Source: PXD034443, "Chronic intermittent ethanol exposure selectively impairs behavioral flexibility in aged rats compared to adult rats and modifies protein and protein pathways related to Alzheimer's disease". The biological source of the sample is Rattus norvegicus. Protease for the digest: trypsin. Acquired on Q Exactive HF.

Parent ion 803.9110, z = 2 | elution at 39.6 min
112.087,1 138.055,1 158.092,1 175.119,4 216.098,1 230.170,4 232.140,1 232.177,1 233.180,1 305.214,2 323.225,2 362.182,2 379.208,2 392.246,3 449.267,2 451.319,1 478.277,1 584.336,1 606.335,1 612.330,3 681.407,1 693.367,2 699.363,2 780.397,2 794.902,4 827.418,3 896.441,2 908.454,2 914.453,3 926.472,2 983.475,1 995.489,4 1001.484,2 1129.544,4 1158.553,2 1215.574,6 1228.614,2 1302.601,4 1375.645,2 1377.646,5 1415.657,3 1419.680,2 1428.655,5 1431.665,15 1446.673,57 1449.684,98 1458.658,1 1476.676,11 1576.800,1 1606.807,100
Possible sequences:
  [TMTpro]-SGYSQSSQVFGR - near certain, 99%
PTMs: a TMTpro tag on the N-terminus; Molecular formula: C63[13C]7H108N18[15N]2O23; Calculated monoisotopic mass: 1605.8072 Da; Precursor mass error: +0.2 ppm; Matched intensity: 43%; Bonds covered: 11 of 11; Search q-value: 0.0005; Source protein: Neurofilament light polypeptide (Nefl, P19527); Neutral mass: 1605.807 Da; Order not shown by the fragments: none
Ion assignments: immonium R-NH3 = 112.09, y1-NH3 = 158.09, y1 = 175.12, y2 = 232.14, cleaved tag = 305.21, y3-NH3 = 362.18, y3 = 379.21, b1 = 392.25, b2 = 449.27, y4 = 478.28, a3 = 584.34, y5 = 606.34, b3 = 612.33, y6 = 693.37, b4 = 699.36, y7 = 780.40, parent-H2O²⁺ = 794.90, b5 = 827.42, b6-H2O = 896.44, y8 = 908.45, b6 = 914.45, b7-H2O = 983.48, y9 = 995.49, b7 = 1001.48, b8 = 1129.54, y10 = 1158.55, y11 = 1215.57, b9 = 1228.61, parent = 1606.81